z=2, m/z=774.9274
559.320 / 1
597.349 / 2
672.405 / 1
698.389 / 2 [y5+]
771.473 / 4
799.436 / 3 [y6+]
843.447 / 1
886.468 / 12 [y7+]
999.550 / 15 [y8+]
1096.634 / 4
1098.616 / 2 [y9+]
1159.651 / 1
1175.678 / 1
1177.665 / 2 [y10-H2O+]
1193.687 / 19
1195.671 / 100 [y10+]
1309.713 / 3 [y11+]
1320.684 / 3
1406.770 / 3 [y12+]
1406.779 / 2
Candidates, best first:
  AAPNPVLSTLQYFK (confidence 99%)
Mods: none | Molecular formula: C73H113N17O20 | Calculated mass: 1547.8348 Da | Precursor error: +3.5 ppm | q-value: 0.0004 | Protein: Iron-only hydrogenase,electron-transferring subunit HymB-like (CD630_34060, Q180Q4) | Measured neutral mass: 1547.840 Da | Order taken from the database: L10-K14

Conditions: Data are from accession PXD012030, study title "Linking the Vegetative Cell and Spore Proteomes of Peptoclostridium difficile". Sample origin: Clostridioides difficile 630. Experimental condition: strain: 630; method: 15N metabolic labelling; ZIC-HILIC fractionation; nanoLC FT-ICR MS/MS. Digest: trypsin.